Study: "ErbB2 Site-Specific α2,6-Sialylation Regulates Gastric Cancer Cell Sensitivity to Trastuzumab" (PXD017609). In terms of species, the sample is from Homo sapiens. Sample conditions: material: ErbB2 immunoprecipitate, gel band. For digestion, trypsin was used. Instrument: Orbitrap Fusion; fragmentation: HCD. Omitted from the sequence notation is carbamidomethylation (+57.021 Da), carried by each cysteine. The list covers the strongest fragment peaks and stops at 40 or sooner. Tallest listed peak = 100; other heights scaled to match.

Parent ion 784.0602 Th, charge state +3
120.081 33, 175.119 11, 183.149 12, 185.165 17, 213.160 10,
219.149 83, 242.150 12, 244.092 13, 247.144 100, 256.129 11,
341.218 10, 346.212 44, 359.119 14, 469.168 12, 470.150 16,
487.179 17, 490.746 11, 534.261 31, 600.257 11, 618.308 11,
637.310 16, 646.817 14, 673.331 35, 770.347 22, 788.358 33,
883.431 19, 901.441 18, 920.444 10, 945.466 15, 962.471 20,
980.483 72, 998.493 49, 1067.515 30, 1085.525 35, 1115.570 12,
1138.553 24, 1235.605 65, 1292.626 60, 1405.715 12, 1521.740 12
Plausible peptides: unidentified
Precursor neutral mass: 2349.159 Da